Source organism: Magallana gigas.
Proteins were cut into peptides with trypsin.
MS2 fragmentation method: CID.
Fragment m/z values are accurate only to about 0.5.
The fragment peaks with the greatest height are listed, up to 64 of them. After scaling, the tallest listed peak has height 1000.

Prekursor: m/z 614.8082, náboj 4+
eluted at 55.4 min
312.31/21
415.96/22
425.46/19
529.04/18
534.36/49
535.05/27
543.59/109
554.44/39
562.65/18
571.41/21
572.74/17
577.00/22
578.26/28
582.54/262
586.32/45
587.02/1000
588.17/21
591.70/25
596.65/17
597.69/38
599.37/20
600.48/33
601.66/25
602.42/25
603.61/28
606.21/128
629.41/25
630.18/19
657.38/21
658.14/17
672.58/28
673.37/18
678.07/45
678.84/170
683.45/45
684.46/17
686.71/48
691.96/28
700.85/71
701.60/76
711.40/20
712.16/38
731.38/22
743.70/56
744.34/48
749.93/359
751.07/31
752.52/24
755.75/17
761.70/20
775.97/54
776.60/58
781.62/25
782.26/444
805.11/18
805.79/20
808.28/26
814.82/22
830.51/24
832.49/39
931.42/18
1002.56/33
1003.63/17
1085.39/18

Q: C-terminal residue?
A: It is arginine (R).

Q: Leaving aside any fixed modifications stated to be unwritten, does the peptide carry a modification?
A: Modifications to report: none.

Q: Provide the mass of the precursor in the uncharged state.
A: (m/z − 1.00728) × 4 = 2455.204 Da.

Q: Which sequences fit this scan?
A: IPNVFKEEVSNNPGTFEELHR (very high, 99%)

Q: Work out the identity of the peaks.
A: y2 = 312.31 | y9^2 or y14^3 = 543.59 | b5 = 571.41 | y15^3 = 587.02 | y10^2 = 600.48 | y11^2 = 657.38 | y5 = 683.45 | y5 isotope = 684.46 | y12^2 = 700.85 | y6 = 830.51

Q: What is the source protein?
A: Mitochondrial import receptor subunit TOM40-like protein 1 (A0A8W8KUA5), residues 47 to 67; number of other genes with the same peptide: 2.

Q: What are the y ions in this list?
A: y2, y5, y6, y10, y11, y12 and y15.